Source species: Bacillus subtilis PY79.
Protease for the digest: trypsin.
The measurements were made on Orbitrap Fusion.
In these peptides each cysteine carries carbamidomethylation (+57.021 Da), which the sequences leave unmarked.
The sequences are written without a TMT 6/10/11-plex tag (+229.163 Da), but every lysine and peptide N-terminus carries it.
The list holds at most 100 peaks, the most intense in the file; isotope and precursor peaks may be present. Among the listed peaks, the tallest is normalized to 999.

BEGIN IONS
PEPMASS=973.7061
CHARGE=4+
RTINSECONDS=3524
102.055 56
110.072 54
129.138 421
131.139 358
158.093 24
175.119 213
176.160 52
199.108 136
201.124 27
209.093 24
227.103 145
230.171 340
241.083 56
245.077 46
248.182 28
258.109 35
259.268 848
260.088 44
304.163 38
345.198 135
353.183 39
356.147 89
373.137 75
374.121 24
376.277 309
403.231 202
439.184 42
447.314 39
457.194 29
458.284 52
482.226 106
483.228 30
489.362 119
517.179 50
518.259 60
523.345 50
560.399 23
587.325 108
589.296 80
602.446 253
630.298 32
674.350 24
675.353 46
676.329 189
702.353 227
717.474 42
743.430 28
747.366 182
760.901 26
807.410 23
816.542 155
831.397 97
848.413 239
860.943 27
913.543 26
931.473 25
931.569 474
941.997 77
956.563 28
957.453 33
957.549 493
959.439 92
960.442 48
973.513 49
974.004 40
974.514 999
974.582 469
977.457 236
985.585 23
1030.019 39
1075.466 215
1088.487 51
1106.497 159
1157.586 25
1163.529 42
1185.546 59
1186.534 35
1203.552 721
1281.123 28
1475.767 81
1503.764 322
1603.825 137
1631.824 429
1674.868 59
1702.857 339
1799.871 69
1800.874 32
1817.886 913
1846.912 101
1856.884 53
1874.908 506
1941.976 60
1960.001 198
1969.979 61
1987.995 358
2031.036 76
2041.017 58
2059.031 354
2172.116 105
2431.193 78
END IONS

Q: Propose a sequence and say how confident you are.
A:
- DLEDEEDAKQADGLALSGDEEPEETASADVER | 0.99

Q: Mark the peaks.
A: 102.055 (E immonium) | 129.138 (reporter ion) | 131.139 (reporter ion) | 158.093 (y1-NH3) | 175.119 (y1) | 199.108 (int. EP-CO) | 201.124 (int. LS) | 209.093 (int. EP-H2O) | 227.103 (int. EP) | 230.171 (tag ion) | 245.077 (int. ED) | 260.088 (int. SGD) | 304.163 (y2) | 345.198 (b1) | 356.147 (int. EEP) | 374.121 (int. EDE) | 403.231 (y3) | 457.194 (int. PEET) | 458.284 (b2) | 518.259 (y4) | 587.325 (b3) | 589.296 (y5) | 676.329 (y6) | 702.353 (b4) | 747.366 (y7) | 807.410 (b10-H2O²⁺) | 831.397 (b5) | 848.413 (y8) | 959.439 (y9-H2O) | 960.442 (y9-H2O 13C) | 977.457 (y9) | 1030.019 (b15²⁺) | 1075.466 (b7) | 1088.487 (y10-H2O) | 1106.497 (y10) | 1185.546 (y11-H2O) | 1186.534 (y11-NH3) | 1203.552 (y11) | 1475.767 (a9) | 1503.764 (b9) | 1603.825 (a10) | 1631.824 (b10) | 1674.868 (a11) | 1702.857 (b11) | 1799.871 (b12-H2O) | 1800.874 (b12-H2O 13C) | 1817.886 (b12) | 1846.912 (a13) | 1856.884 (b13-H2O) | 1874.908 (b13) | 1960.001 (a14) | 1969.979 (b14-H2O) | 1987.995 (b14) | 2031.036 (a15) | 2041.017 (b15-H2O) | 2059.031 (b15) | 2172.116 (b16) | 2431.193 (b19)